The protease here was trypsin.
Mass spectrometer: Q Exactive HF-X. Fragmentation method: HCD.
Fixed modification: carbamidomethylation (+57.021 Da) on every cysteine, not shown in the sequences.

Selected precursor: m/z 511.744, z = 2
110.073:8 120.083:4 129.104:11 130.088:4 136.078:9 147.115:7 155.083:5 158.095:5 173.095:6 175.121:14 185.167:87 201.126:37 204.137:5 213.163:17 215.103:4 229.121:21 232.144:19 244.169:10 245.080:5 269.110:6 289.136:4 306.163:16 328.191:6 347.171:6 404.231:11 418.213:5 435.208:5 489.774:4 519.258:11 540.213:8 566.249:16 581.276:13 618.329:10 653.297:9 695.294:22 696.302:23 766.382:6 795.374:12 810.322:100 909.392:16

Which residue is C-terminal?
Arginine [R].

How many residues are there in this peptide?
The peptide is 8 residues long.

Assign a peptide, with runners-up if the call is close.
LVDEMEMR (confidence 99%)

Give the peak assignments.
y1-NH3: 158.095
y1: 175.121
a2: 185.167
b2: 213.163
int(DE): 245.080
y2-NH3: 289.136
y2: 306.163
b3: 328.191
y3: 435.208
y4: 566.249
y5: 695.294
y6: 810.322
y7: 909.392
Apparently also in the isolation window: SEHADILM(ox)VDTAGR [z=3] - y2 232.144, y4 404.231, y5 519.258, b5 540.213, y6 618.329, b6 653.297, b7 766.382